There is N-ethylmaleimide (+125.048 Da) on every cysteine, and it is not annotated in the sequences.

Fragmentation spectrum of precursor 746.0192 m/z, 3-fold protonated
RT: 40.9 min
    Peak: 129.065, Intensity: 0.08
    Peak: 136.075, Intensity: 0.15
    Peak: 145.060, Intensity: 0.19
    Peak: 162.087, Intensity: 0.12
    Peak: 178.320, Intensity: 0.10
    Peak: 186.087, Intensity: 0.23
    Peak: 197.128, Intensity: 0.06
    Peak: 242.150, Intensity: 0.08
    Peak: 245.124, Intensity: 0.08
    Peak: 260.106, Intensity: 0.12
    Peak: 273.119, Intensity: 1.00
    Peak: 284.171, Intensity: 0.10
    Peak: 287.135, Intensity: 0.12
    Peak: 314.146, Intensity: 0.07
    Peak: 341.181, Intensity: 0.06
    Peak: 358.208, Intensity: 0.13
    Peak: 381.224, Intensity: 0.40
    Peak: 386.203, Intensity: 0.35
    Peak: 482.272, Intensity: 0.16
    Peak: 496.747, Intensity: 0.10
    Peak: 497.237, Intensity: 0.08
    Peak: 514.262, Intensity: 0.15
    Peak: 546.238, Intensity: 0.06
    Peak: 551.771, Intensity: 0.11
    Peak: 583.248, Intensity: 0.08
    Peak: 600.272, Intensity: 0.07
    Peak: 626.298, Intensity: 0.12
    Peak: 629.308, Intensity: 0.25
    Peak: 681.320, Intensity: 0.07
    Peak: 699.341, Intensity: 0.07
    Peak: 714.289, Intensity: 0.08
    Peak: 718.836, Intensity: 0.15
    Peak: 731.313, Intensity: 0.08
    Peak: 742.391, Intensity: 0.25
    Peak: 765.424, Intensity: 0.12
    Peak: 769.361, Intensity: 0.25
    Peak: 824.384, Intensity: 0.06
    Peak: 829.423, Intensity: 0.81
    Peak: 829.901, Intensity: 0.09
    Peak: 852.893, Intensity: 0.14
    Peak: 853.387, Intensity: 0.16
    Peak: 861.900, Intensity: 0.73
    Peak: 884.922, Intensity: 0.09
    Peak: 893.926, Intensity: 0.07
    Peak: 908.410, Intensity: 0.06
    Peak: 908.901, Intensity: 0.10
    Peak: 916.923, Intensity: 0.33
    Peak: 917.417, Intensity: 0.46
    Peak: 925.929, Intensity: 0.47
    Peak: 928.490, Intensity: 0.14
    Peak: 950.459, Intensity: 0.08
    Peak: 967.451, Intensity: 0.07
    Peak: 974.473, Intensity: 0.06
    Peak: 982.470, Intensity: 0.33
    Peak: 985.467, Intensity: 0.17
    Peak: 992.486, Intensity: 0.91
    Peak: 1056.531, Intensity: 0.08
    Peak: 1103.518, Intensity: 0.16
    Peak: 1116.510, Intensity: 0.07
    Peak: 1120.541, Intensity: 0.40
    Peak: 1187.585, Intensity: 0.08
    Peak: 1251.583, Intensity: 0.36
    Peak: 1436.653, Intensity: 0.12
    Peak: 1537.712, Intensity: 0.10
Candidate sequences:
  SGQIQGQTGQMQYSLM[Oxidation]TPHK [99%]
Calculated mass: 2235.0412 Da
Precursor error: -2.4 ppm
Matched intensity: 90%
Measured neutral mass: 2235.036 Da
Order not shown by the fragments: S1-G2, G6-Q7, G9-Q10, H19-K20
Peak assignments: [(284.171, "y2"), (381.224, "y3"), (482.272, "y4"), (629.308, "y5"), (742.391, "y6"), (829.423, "y7"), (992.486, "y8"), (496.747, "y8++"), (1120.541, "y9"), (1251.583, "y10"), (626.298, "y10++"), (1436.653, "y12"), (718.836, "y12++"), (1537.712, "y13"), (769.361, "y13++"), (861.900, "y15++"), (925.929, "y16++"), (982.470, "y17++"), (145.060, "b2"), (273.119, "b3"), (386.203, "b4"), (514.262, "b5"), (699.341, "b7"), (985.467, "b10"), (1116.510, "b11"), (765.424, "y7-CH4SO"), (928.490, "y8-CH4SO"), (974.473, "y8-H2O"), (1103.518, "y9-NH3"), (551.771, "y9-H2O++"), (1187.585, "y10-CH4SO"), (824.384, "y14-H2O++"), (829.901, "y15-CH4SO++"), (852.893, "y15-H2O++"), (853.387, "y15-NH3++"), (893.926, "y16-CH4SO++"), (916.923, "y16-H2O++"), (917.417, "y16-NH3++"), (497.237, "b5-NH3"), (967.451, "b10-H2O"), (245.124, "a3"), (358.208, "a4"), (186.087, "internal-GQ"), (242.150, "internal-QI"), (260.106, "internal-QM"), (287.135, "internal-GQT"), (314.146, "internal-QGQ"), (136.075, "imm Y")]

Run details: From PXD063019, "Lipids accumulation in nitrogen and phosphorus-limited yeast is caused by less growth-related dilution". The study covers Yarrowia lipolytica and Rhodotorula toruloides. Recorded for this sample: strain: IFO0880; material: cells; method: label-free data-dependent acquisition, Orbitrap Fusion Lumos. Proteins were digested with trypsin. The technique used to fragment the peptides was HCD.